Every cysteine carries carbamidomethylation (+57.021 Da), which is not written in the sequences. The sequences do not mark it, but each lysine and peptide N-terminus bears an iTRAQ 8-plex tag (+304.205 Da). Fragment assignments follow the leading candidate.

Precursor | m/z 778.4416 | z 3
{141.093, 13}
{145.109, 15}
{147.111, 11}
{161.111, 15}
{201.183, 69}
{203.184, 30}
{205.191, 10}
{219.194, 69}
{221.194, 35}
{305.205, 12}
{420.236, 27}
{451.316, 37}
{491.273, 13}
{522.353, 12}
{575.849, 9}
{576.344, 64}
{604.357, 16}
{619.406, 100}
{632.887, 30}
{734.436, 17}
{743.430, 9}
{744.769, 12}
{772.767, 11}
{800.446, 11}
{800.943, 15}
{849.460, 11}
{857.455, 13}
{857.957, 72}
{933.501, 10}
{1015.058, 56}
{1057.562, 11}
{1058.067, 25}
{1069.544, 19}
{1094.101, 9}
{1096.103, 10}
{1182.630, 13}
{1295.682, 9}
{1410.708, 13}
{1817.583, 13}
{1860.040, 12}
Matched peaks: {"y1": 451.316, "y2": 522.353, "y3": 619.406, "y4": 734.436, "y5": 849.460, "y7": 1069.544, "y8": 1182.630, "b1": 420.236, "b2": 491.273, "b3": 604.357, "b5 2+": 576.344, "b6 2+": 632.887, "b9 2+": 800.446, "b10 2+": 857.957, "precursor-NH3 3+": 772.767, "b9 2+ 13C": 800.943}
Ranking:
* DAIKDIGYDDPAK | 0.99
Elemental formula: C83[13C]21H169N24[15N]3O32
Calculated monoisotopic mass: 2332.3043 Da
Precursor mass error: -0.5 ppm
Intensity explained: 49%
Residues whose order the peaks leave open: K4-D5, G7-Y8

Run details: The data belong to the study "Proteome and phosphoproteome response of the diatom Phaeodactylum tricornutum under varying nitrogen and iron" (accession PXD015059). This one is from Phaeodactylum tricornutum. The sample: material: cells; fraction: fraction 1. Recorded on LTQ Orbitrap Velos.